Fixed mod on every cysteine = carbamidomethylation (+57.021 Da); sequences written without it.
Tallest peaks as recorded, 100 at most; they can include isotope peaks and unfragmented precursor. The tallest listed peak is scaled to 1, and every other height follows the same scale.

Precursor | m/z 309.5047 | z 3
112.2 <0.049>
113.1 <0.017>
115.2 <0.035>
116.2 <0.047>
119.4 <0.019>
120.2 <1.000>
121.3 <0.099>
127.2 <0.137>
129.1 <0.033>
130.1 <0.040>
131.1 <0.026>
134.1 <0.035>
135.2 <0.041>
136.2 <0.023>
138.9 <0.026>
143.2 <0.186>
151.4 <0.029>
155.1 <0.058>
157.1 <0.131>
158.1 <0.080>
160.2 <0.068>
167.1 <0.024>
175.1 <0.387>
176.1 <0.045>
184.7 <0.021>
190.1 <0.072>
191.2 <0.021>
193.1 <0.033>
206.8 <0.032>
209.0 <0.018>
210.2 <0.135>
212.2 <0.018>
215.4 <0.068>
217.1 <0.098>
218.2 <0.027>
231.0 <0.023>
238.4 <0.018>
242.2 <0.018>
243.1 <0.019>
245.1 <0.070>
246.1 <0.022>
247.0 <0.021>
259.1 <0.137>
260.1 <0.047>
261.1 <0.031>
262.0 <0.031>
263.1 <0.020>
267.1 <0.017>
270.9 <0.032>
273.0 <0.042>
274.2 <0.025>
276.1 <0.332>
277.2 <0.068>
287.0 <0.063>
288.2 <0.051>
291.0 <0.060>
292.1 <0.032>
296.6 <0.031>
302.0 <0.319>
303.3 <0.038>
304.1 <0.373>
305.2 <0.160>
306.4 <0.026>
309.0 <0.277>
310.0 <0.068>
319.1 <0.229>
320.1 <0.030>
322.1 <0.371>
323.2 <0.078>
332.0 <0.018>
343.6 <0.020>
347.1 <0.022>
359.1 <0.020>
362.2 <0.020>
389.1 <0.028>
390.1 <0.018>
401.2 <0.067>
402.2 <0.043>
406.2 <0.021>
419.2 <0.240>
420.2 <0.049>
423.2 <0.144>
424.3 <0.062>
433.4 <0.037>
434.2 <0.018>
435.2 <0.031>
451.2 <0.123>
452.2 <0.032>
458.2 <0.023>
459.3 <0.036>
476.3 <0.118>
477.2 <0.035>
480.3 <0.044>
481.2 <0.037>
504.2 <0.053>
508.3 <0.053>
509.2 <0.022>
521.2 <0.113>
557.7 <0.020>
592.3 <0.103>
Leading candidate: RFFGPFR
Reliability: 98%
Could also be: nothing close
Molecular formula: C46H63N13O8
Mass error: +0.0 ppm
Precursor neutral mass: 925.492 Da
Assigned peaks:
120.2,imm. F
129.1,a1
157.1,y1-H2O
175.1,y1
210.2,y3²⁺
276.1,a2
304.1,b2 or y2-H2O
322.1,y2
419.2,y3
420.2,y3 isotope
423.2,a3
451.2,b3
452.2,b3 isotope
476.3,y4
477.2,y4 isotope
508.3,b4
509.2,b4 isotope

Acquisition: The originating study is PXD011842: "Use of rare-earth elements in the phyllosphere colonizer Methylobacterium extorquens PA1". Source organism: Methylorubrum extorquens PA1. Sample conditions: strain: PA1; material: bacterial cells. The sample was digested using trypsin. Instrument: Orbitrap Fusion (fragmentation by HCD). Fragment masses are of low resolution, good to about 0.5 m/z.